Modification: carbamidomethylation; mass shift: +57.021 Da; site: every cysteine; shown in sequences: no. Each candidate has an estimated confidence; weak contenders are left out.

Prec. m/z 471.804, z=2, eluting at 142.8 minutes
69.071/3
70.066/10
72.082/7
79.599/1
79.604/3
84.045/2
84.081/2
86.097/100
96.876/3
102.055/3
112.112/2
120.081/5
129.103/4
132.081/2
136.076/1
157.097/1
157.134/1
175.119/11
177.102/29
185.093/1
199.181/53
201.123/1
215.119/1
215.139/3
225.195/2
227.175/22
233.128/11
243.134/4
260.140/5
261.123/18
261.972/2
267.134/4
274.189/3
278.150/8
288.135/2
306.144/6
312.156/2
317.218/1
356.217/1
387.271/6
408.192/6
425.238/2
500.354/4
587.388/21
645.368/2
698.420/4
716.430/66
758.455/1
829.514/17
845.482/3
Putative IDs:
1. ILESILVR [very strong]
Mods: none | Theoretical neutral mass: 941.5910 Da | Share of listed intensity explained: 70% | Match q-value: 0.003 | Cleavage: one end was not made by the enzyme | Order not shown by the fragments: none
Peak identities:
86.097 → immonium L/I
716.430 → y6
199.181 → a2
227.175 → b2
587.388 → y5
829.514 → y7
175.119 → y1
72.082 → immonium V
387.271 → y3
243.134 → int LE
500.354 → y4
698.420 → y6-H2O
215.139 → int LE-CO
274.189 → y2
102.055 → immonium E
425.238 → b4-H2O
84.045 → immonium E-H2O
201.123 → int SI
356.217 → b3

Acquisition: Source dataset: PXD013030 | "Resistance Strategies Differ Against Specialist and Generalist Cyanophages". Sample conditions: organism: Synechococcus; treatment: cyanophage infection. Enzymatic digestion was performed using trypsin. Peptides were fragmented with HCD and the spectra were recorded on Q Exactive.